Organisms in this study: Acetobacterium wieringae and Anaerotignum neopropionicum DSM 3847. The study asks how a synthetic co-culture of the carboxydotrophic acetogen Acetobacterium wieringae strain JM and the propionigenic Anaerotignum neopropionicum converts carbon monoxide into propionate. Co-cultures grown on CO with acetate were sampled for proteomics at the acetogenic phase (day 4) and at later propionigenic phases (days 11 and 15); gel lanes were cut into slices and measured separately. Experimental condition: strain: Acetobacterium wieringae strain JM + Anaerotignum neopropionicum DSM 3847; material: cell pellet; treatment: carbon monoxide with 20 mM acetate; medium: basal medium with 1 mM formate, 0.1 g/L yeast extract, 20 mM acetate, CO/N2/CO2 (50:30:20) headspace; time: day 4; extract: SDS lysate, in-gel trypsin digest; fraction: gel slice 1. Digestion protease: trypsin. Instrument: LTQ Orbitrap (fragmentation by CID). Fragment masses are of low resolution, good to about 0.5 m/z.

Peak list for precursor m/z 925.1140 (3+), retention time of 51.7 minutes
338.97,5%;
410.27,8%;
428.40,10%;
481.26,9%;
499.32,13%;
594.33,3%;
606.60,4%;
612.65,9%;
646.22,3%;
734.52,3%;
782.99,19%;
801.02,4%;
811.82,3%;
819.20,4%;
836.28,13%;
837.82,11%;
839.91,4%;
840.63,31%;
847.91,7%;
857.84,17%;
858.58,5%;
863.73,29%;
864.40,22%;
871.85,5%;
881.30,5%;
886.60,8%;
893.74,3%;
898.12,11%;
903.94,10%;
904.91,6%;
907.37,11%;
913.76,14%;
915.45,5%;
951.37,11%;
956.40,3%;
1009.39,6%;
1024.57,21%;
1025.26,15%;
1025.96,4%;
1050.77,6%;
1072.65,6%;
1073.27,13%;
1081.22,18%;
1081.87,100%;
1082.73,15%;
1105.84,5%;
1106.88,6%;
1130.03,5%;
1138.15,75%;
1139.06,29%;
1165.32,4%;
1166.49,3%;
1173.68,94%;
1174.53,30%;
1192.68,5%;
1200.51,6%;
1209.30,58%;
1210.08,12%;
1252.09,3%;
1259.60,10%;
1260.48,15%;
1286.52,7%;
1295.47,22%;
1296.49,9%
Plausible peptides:
- AIATAALNM(ox)ETGEEIMDFVQESMKK - 0.65
- AIATAALNMETGEEIM(ox)DFVQESMKK - 0.15
- AIATAALNMETGEEIMDFVQESM(ox)KK - 0.10
Ion assignments under the best match:
410.27 → b5-H2O
428.40 → b5
481.26 → b6-H2O
499.32 → b6
594.33 → b7-H2O
782.99 → y20+++
836.28 → y14++
886.60 → y15++
951.37 → y16++
1024.57 → y17++
1081.87 → y18++
1138.15 → y19++
1173.68 → y20++
1209.30 → y21++
1259.60 → y22++
1295.47 → y23++